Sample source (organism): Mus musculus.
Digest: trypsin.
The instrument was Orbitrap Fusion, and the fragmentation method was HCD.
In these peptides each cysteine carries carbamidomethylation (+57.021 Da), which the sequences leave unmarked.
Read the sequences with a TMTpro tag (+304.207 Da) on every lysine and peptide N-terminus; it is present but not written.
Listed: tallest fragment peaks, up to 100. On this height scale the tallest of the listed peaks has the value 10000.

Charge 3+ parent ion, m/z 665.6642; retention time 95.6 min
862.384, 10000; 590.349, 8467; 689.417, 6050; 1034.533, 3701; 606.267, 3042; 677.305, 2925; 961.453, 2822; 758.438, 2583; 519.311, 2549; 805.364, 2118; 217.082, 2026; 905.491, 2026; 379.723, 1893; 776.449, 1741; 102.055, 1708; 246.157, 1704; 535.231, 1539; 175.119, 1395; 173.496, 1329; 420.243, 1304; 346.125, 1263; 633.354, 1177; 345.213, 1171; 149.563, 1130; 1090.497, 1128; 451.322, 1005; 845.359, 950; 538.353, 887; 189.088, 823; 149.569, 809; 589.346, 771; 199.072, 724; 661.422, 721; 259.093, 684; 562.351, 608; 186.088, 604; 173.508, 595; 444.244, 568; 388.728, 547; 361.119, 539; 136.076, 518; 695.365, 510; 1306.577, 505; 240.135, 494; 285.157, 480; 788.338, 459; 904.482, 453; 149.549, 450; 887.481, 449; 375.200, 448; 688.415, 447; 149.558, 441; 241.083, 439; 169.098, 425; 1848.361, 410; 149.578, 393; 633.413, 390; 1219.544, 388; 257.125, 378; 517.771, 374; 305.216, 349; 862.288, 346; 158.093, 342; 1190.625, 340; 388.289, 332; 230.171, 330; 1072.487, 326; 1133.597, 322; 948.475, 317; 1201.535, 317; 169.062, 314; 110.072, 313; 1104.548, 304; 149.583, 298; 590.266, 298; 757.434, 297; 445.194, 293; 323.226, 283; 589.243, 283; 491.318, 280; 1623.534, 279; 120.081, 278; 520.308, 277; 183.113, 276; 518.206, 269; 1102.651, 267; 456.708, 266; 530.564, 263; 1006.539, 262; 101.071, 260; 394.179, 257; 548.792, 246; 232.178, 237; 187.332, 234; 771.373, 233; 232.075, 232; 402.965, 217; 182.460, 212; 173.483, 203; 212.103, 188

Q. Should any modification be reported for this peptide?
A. No, none.

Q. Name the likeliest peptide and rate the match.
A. DVAVSEEVGQAACEAR
Match confidence: confident, 99%

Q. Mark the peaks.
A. 101.071 = immonium Q | 102.055 = immonium E | 158.093 = y1-17 | 175.119 = y1 | 186.088 = int. GQ | 189.088 = int. SE-28 | 199.072 = int. SE-18 | 217.082 = int. SE | 232.075 = int. AC | 241.083 = int. EE-18 | 246.157 = y2 | 257.125 = int. GQA | 259.093 = int. EE | 285.157 = int. VGQ | 305.216 = intact tag | 346.125 = int. SEE | 361.119 = int. ACE | 375.200 = y3 | 394.179 = y7-18^2 | 420.243 = b1 | 445.194 = int. VSEE | 491.318 = a2 | 518.206 = y4-17 | 519.311 = b2 | 535.231 = y4 | 562.351 = a3 | 589.243 = y5-17 | 590.349 = b3 | 606.267 = y5 | 661.422 = a4 | 677.305 = y6 | 689.417 = b4 | 758.438 = b5-18 | 776.449 = b5 | 788.338 = y7-17 | 805.364 = y7 | 845.359 = y8-17 | 862.384 = y8 | 887.481 = b6-18 | 905.491 = b6 | 961.453 = y9 | 1006.539 = a7 | 1034.533 = b7 | 1072.487 = y10-18 | 1090.497 = y10 | 1133.597 = b8 | 1190.625 = b9 | 1201.535 = y11-18 | 1219.544 = y11 | 1306.577 = y12

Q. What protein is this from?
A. Filamin-binding LIM protein 1 (Fblim1, Q71FD7), residues 23 to 38.

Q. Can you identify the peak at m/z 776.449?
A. The annotation at m/z 776.449 is b5, which stands for the first 5 residues (DVAVS), charge 1+.